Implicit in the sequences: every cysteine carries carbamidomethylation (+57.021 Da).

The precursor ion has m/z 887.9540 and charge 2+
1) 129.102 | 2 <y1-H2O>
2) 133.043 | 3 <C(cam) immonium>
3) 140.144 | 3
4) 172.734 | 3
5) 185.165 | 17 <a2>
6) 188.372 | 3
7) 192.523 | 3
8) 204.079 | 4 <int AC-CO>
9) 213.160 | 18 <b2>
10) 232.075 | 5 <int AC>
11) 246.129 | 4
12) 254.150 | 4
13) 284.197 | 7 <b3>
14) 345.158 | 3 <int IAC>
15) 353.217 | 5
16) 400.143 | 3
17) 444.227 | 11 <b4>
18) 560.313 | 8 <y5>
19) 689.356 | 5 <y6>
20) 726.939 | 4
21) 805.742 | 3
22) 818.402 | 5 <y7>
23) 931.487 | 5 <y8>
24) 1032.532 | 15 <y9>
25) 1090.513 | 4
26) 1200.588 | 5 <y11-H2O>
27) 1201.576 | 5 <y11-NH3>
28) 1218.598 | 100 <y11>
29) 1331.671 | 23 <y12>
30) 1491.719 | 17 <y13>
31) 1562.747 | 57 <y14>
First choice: VIACIGETLEEREAGK 99%
Molecular formula: C74H127N21O27S | Calculated monoisotopic mass: 1773.8931 Da | Precursor error: +0.2 ppm | Intensity explained: 89% | Bond coverage: 9 of 15 | Observed mass: 1773.893 Da

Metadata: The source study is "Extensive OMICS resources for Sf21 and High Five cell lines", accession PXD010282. Organisms in this study: Spodoptera frugiperda and Trichoplusia ni. The sample: strain: High Five; material: cells; extract: tryptic peptides, high pH reversed-phase prefractionated; method: MaxQuant Andromeda peak list, HCD FTMS. Proteins were proteolysed with trypsin. Processing: isotope clusters collapsed and converted to charge 1; other peaks left as measured.